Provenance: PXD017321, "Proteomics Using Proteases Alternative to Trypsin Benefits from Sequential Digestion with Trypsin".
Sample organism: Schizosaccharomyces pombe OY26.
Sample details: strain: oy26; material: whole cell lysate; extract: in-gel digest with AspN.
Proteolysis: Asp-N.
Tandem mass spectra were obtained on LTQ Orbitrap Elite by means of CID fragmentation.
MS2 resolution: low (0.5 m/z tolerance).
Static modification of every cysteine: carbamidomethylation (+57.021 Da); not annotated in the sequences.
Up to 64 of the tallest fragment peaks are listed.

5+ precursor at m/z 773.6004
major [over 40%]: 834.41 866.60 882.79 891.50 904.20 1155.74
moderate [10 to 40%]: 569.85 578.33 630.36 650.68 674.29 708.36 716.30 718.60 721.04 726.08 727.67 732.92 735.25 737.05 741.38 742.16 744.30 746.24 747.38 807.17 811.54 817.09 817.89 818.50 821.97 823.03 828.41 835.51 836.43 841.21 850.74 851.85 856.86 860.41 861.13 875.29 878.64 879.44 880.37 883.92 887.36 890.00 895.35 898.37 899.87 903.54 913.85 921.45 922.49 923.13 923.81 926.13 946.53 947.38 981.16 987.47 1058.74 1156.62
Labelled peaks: 817.09 b16²⁺ or b25³⁺, 834.41 y7, 835.51 y7 iso1, 882.79 b17²⁺, 904.20 b27³⁺, 921.45 y8, 922.49 y8 iso1, 946.53 b18²⁺, 1155.74 y10, 1156.62 y10 iso1
Ranking:
1) DVGLKRTSTGSRVFGAMKGASDGGLFIPHSPNRFPGF | 0.90
Modified residues: none; Chemical formula: C172H267N51O49S; Error: -0.9 ppm; Bond coverage: 5 of 36; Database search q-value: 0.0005